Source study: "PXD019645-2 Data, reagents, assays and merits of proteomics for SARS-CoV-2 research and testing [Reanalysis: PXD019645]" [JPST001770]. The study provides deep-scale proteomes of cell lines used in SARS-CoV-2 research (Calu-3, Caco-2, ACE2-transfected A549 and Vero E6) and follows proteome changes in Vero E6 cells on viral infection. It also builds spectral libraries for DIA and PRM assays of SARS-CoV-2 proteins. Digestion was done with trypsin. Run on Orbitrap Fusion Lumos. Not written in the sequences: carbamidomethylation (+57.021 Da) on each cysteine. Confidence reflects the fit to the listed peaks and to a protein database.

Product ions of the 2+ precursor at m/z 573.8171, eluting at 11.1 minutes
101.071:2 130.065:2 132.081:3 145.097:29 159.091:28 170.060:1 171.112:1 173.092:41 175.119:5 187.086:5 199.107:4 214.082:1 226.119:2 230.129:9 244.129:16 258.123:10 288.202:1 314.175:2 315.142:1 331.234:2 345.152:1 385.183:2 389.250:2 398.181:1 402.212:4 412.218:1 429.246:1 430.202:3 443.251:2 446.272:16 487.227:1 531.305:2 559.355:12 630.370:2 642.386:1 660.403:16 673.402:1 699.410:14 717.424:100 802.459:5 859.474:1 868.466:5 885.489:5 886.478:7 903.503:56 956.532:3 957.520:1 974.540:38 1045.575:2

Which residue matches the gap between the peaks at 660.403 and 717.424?
Spacing 57.021 -> glycine (G), residue mass 57.021.

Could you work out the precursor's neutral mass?
It comes to 1145.620 Da, via (m/z − 1.00728) × 2.

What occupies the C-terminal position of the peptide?
Arginine, symbol R.

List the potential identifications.
TAAWGTLGTLR (confidence 0.99)

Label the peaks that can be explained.
145.097: a2
159.091: immonium W
171.112: int. LG
173.092: b2
175.119: y1
226.119: b3-H2O
230.129: int. AW-CO
244.129: b3
258.123: int. AW
288.202: y2
315.142: int. AWG
345.152: int. WGT
389.250: y3
429.246: y4-NH3
443.251: y8-H2O++
446.272: y4
487.227: b5
559.355: y5
642.386: y6-H2O
660.403: y6
699.410: y7-H2O
717.424: y7
885.489: y8-H2O
886.478: y8-NH3
903.503: y8
956.532: y9-H2O
957.520: y9-NH3
974.540: y9
1045.575: y10